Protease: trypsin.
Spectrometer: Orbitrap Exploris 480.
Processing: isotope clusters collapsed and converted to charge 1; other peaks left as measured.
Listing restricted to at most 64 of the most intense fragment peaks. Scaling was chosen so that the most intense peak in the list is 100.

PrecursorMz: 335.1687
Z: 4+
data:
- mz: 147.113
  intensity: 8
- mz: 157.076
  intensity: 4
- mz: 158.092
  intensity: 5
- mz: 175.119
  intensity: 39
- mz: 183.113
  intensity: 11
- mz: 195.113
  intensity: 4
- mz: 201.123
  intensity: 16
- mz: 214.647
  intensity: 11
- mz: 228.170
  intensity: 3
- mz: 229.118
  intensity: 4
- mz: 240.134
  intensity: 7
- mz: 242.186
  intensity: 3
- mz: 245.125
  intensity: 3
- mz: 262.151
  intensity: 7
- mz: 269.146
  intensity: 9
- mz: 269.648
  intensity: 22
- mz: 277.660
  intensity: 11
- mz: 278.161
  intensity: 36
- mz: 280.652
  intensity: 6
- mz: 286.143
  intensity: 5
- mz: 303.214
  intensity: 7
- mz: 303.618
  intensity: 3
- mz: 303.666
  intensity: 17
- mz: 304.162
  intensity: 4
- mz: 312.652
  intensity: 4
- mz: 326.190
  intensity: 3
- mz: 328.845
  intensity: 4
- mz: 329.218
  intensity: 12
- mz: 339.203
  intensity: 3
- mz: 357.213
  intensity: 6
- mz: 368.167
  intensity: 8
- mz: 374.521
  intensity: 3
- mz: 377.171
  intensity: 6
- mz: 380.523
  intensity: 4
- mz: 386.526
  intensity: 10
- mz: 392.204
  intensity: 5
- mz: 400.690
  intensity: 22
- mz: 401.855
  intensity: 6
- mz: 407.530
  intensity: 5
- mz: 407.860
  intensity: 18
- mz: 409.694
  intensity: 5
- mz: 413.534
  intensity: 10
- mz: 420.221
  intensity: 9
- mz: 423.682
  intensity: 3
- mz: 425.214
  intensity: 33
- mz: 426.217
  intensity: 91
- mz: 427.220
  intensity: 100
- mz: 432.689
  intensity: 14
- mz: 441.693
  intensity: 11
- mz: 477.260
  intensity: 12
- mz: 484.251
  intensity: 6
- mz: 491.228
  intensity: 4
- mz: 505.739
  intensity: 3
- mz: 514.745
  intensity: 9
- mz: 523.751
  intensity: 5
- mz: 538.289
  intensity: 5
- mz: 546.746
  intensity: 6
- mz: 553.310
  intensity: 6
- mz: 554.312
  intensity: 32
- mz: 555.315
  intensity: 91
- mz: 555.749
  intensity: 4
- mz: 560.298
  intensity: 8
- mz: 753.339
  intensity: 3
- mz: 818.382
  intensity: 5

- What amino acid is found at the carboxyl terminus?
  Arginine, i.e. R.

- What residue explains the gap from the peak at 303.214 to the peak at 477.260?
  Gap of 174.046 observed, consistent with residue mass 174.046 for cysteine (C) with propionamide.

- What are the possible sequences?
  VKEVEEM[Oxidation]C[Propionamide]KR
Probability correct: 90%

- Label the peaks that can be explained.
  158.092 = y1-NH3, 175.119 = y1, 228.170 = b2, 280.652 = y4-CH4SO 2+, 303.214 = y2, 312.652 = y4 2+, 329.218 = a3, 339.203 = b3-H2O, 357.213 = b3, 368.167 = y5-H2O 2+, 377.171 = y5 2+, 409.694 = y6-CH4SO 2+, 413.534 = y9 3+, 432.689 = y6-H2O 2+, 441.693 = y6 2+, 477.260 = y3, 491.228 = y7 2+, 523.751 = y8-CH4SO 2+, 546.746 = y8-H2O 2+, 555.749 = y8 2+, 560.298 = y4-CH4SO, 753.339 = y5, 818.382 = y6-CH4SO

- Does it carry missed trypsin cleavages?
  The sequence shows 2: after K2 and K9.

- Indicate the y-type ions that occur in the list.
  y1, y2, y3, y4, y5, y6, y7, y8 and y9.

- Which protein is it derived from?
  Serine-protein kinase ATM (ATM, Q13315), residues 2152 to 2161.